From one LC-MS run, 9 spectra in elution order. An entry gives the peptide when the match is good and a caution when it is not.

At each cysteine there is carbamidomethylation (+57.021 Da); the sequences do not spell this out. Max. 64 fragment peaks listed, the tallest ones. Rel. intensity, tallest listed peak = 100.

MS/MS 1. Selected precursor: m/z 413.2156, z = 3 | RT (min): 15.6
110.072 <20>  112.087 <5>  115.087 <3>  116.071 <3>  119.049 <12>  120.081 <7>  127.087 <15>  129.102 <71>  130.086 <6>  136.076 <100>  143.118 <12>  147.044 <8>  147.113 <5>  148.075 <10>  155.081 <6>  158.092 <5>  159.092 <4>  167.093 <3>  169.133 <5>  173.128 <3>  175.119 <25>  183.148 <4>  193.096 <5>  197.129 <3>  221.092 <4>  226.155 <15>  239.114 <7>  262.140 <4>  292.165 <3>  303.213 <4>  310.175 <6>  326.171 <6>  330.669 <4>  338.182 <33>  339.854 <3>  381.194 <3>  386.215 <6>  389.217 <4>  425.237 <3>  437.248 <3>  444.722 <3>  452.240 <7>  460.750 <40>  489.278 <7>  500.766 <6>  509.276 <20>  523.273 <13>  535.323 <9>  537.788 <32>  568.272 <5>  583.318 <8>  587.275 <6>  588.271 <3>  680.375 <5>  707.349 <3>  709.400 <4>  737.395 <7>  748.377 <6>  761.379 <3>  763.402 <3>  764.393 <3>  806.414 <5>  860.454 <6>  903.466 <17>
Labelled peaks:
112.087 → Imm-R-NH3
127.087 → internal GP-CO
136.076 → Imm-Y
155.081 → internal GP
158.092 → y_1-NH3
169.133 → internal PV-CO
175.119 → y_1
193.096 → a_2
197.129 → internal PV
221.092 → b_2
338.182 → y_2
339.854 → y_8+++
386.215 → b_7++
452.240 → y_7-NH3++
460.750 → y_7++
500.766 → y_8-NH3++
509.276 → y_8++
537.788 → y_9++
568.272 → y_4
583.318 → internal PVRTE
680.375 → internal PPVRTE
707.349 → y_5-NH3
806.414 → y_6-NH3
903.466 → y_7-NH3
ID: YGPPVRTEYR - 99%

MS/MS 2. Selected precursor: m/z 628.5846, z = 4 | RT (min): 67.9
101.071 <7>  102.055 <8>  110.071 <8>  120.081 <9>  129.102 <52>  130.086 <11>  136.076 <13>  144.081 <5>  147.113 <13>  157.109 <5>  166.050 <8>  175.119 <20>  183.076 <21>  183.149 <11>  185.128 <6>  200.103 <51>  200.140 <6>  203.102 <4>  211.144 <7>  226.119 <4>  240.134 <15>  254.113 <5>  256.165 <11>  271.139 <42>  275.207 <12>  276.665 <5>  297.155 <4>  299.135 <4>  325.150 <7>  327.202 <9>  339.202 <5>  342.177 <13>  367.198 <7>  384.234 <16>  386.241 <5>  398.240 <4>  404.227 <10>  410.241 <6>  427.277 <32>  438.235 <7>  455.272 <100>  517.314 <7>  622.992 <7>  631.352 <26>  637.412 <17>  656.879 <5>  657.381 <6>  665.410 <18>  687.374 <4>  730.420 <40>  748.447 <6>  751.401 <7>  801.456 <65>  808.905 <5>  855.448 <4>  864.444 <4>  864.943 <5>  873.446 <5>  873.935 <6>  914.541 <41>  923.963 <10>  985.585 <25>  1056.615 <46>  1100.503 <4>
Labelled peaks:
101.071 → Imm-Q
102.055 → Imm-E
129.102 → y_1-H2O
130.086 → y_1-NH3
147.113 → y_1
226.119 → internal GAP
275.207 → y_2
276.665 → b_6++
339.202 → internal LGAP
384.234 → b_4
386.241 → y_3-H2O
427.277 → a_5
455.272 → b_5
637.412 → a_7
665.410 → b_7
687.374 → y_11++
748.447 → b_8-H2O
751.401 → y_12++
808.905 → y_13++
873.446 → y_14++
923.963 → y_15++
ID: RGLGAPLTEDQQNRLSEEIEKK - 90%

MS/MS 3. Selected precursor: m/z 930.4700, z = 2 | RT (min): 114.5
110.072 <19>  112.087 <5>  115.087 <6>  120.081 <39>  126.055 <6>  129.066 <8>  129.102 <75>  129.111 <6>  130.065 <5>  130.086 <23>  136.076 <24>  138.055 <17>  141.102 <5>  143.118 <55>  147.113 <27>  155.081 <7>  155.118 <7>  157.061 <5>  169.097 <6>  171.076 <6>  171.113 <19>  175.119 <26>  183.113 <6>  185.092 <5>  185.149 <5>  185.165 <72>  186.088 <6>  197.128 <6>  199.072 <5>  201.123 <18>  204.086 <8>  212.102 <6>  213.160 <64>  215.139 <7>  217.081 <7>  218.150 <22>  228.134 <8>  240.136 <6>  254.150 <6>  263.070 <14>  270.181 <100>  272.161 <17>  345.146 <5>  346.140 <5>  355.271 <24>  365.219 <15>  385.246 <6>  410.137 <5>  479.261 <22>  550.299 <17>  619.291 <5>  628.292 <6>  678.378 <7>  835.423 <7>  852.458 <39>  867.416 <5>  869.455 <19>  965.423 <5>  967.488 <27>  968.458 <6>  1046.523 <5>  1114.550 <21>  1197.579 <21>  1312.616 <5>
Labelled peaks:
120.081 → Imm-F
129.102 → y_1-H2O
130.086 → y_1-NH3
143.118 → internal LG-CO
147.113 → y_1
171.113 → internal LG
185.165 → a_2
186.088 → internal AN
197.128 → internal IT-H2O
199.072 → internal TD-H2O
201.123 → y_2-NH3
213.160 → b_2
215.139 → internal IT
217.081 → internal TD
218.150 → y_2
254.150 → internal GIT-H2O
263.070 → internal DM[Oxidation]
270.181 → b_3
272.161 → internal GIT
365.219 → y_3
385.246 → internal LGIT
410.137 → internal DM[Oxidation]F
479.261 → y_4
550.299 → y_5
835.423 → y_8-NH3
852.458 → y_8
967.488 → y_9
1114.550 → y_10
1312.616 → y_12-CH4SO
ID: VLGITDM[Oxidation]FDSSKANFAK - 90%

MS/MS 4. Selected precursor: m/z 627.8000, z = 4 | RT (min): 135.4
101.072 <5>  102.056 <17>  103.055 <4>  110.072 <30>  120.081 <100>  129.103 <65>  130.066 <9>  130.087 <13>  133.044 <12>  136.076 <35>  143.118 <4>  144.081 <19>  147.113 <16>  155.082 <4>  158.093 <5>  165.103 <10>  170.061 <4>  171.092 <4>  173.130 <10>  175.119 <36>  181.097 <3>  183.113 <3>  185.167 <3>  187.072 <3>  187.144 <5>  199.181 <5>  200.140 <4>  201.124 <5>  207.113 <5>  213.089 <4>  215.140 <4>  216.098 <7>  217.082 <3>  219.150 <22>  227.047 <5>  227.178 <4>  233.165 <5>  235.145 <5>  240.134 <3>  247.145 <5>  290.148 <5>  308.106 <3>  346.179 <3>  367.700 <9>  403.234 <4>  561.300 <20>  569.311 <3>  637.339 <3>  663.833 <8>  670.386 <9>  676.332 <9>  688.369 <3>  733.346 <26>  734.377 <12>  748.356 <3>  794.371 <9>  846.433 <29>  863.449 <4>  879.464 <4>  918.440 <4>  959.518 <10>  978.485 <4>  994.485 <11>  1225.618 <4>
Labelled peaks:
102.056 → Imm-E
110.072 → Imm-H
120.081 → Imm-F
133.044 → Imm-C(cam)
158.093 → y_1-NH3
175.119 → y_1
199.181 → internal LL-CO
219.150 → a_2
227.178 → internal LL
247.145 → b_2
290.148 → y_2
308.106 → internal FC
403.234 → y_3
561.300 → y_5
676.332 → y_6
733.346 → y_7
846.433 → y_8
959.518 → y_9
1225.618 → y_11
ID: VFCM[Oxidation]TEEELKEHLLGDSAIDR - 99%

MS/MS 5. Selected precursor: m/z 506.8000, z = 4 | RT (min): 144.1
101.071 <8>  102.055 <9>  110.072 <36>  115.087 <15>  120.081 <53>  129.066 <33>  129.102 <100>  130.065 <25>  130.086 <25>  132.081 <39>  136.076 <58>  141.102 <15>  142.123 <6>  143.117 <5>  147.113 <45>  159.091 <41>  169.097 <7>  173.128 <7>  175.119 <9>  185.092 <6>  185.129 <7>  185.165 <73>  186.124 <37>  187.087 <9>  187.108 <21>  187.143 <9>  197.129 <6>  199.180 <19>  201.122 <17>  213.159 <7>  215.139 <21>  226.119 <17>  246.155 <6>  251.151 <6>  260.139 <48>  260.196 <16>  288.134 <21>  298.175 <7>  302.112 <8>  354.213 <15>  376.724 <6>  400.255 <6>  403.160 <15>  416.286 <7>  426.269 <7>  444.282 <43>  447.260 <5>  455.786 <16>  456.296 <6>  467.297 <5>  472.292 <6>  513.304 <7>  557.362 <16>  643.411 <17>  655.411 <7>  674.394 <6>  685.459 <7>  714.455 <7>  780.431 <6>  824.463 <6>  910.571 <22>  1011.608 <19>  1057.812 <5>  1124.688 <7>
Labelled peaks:
101.071 → Imm-Q
129.102 → y_1-H2O
130.086 → y_1-NH3
147.113 → y_1
159.091 → Imm-W
185.165 → a_2
213.159 → b_2
260.196 → y_2
298.175 → internal LPS
354.213 → internal PQK
400.255 → internal GKIT
403.160 → internal TWD
426.269 → y_4-H2O
444.282 → y_4
455.786 → y_8++
467.297 → internal PQKL
557.362 → y_5
655.411 → y_12++
685.459 → y_6
910.571 → y_8
1011.608 → y_9
1124.688 → y_10
ID: VLTWDVGKITPQKLPSLK picked at isotope +1 - 90%

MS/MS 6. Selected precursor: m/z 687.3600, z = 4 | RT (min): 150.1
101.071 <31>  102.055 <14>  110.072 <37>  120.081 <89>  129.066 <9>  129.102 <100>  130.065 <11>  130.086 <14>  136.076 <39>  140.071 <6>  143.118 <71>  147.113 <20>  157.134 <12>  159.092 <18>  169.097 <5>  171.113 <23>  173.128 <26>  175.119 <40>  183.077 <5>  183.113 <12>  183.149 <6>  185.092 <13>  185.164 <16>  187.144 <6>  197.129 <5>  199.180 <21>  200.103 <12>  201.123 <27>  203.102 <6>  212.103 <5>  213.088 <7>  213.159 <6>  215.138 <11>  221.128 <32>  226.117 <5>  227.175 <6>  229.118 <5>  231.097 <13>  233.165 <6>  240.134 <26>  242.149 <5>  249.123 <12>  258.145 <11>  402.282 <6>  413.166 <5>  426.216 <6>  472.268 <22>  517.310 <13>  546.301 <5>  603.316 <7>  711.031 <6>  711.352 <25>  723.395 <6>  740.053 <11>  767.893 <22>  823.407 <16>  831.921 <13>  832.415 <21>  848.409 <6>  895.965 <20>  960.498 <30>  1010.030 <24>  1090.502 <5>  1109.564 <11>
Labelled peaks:
101.071 → Imm-Q
102.055 → Imm-E
120.081 → Imm-F
143.118 → a_2
171.113 → b_2
175.119 → y_1
472.268 → y_7++
603.316 → y_9++
711.352 → y_11++
740.053 → y_18+++
767.893 → y_12++
823.407 → y_13-NH3++
831.921 → y_13++
895.965 → y_14++
960.498 → y_15++
1010.030 → y_16++
1109.564 → y_18++
ID: GLQTEAQVEKQLSEFDIEREQLR - 90%

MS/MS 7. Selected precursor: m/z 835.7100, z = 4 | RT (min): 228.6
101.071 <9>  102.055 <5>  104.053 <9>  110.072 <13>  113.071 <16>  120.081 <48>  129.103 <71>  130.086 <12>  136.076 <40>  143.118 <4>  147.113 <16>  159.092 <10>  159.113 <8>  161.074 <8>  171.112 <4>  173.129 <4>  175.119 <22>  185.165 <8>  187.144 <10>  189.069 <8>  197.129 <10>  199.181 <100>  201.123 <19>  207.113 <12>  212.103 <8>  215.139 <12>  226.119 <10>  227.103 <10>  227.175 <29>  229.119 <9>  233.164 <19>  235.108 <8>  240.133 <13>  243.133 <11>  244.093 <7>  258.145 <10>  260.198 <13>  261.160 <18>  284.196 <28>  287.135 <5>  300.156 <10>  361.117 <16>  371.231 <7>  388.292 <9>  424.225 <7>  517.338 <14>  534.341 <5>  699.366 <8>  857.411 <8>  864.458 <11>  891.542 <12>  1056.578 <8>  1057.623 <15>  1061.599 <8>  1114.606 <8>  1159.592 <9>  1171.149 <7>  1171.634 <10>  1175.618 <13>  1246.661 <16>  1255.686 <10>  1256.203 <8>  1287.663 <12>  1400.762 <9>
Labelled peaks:
102.055 → Imm-E
104.053 → Imm-M
129.103 → y_1-H2O
130.086 → y_1-NH3
147.113 → y_1
199.181 → a_2
227.175 → b_2
260.198 → y_2
284.196 → b_3
300.156 → internal IEG
361.117 → internal GMGD
371.231 → internal ELK
388.292 → y_3
517.338 → y_4
1057.623 → y_9
1114.606 → y_19++
1171.149 → y_20++
1256.203 → y_22++
1287.663 → y_11
1400.762 → y_12
ID: LLGMGDIEGLIDKVN[Deamidated]ELKLDDNEALIEKLK - 80%; alternatively LLGMGDIEGLIDKVNELKLDDNEALIEKLK picked at isotope +1 - 10%

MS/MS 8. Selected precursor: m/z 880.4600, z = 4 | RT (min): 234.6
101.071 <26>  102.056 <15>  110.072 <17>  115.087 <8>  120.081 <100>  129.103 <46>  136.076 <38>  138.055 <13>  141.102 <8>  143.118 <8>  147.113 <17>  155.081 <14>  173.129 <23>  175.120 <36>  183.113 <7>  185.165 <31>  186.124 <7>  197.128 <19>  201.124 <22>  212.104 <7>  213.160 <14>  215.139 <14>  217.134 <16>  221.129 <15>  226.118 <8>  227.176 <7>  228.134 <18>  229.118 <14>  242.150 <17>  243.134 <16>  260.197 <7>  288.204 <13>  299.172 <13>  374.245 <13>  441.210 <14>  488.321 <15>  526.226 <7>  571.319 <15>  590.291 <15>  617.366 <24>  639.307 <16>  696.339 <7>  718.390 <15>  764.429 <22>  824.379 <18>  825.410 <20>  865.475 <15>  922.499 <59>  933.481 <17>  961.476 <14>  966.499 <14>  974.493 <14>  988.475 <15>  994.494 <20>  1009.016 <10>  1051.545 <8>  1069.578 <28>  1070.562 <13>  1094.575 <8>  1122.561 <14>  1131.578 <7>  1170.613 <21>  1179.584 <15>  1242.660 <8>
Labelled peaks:
101.071 → a_1
102.056 → Imm-E
120.081 → Imm-F
143.118 → Imm-K(ac)
173.129 → internal SL-CO
175.120 → y_1
183.113 → internal SL-H2O
201.124 → internal SL
215.139 → internal EL-CO
227.176 → internal IL
228.134 → internal VQ
229.118 → internal VE
242.150 → internal LQ
243.134 → internal EL
288.204 → y_2
299.172 → internal QK[Acetyl]
441.210 → b_8-NH3++
488.321 → y_4
526.226 → b_4-NH3
590.291 → b_11-NH3++
617.366 → y_5
639.307 → b_5-NH3
696.339 → b_6-NH3
764.429 → y_6
824.379 → b_7-NH3
865.475 → y_7
922.499 → y_8
966.499 → b_17-H2O++
994.494 → b_9-NH3
1051.545 → y_9-H2O
1069.578 → y_9
1122.561 → b_10-NH3
1170.613 → y_10
1179.584 → b_11-NH3
ID: QREELGQGLQGVEQK[Acetyl]VQSLQATFGTFESILR - 85%

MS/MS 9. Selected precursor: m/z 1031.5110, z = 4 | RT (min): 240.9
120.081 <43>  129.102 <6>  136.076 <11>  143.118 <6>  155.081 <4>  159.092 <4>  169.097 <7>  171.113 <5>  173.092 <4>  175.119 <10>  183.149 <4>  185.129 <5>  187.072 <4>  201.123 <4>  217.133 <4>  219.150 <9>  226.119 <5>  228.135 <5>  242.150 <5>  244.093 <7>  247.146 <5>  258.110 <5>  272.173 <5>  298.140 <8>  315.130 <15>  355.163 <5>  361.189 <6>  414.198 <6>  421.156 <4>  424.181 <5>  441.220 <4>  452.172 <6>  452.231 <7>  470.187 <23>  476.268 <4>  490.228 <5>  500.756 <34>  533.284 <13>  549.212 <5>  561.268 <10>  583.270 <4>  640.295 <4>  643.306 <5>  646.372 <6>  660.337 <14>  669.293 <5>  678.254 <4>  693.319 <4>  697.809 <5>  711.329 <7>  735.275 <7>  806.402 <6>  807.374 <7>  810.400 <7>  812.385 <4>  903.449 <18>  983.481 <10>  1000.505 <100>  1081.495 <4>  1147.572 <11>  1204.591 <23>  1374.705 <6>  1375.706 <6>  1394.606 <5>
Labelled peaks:
120.081 → Imm-F
143.118 → internal AV-CO
155.081 → internal GP
169.097 → internal PA
171.113 → internal AV
173.092 → internal AT
175.119 → y_1
185.129 → internal LA
187.072 → internal EG
219.150 → a_2
228.135 → internal GAV
242.150 → internal LQ
244.093 → internal NE
247.146 → b_2
258.110 → internal QE
298.140 → internal PAE
315.130 → internal NEA
355.163 → internal PAEG
361.189 → b_3
414.198 → internal VNEA
421.156 → internal M[Oxidation]CL
452.231 → y_8++
470.187 → internal PAEGD
476.268 → y_4
490.228 → b_4
500.756 → y_9++
533.284 → y_5
561.268 → b_5
583.270 → internal PAEGDI
643.306 → b_6-NH3
646.372 → y_6
660.337 → b_6
806.402 → y_7
807.374 → b_7
903.449 → y_8
983.481 → y_9-NH3
1000.505 → y_9
1147.572 → y_10
1204.591 → y_11
1374.705 → y_13
1375.706 → y_13 isotope
1394.606 → b_12
ID: FVNEAVM[Oxidation]CLQEGILATPAEGDIGAVFGLGFPPCLGGPFR - 90%

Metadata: Species sampled: Homo sapiens. Experimental condition: material: fibroblast cells; treatment: interleukin 1-beta; extract: nuclear protein fraction; method: data-dependent LC-MS/MS, Q Exactive, label-free. The sample was digested using trypsin. Method used for fragmentation: HCD.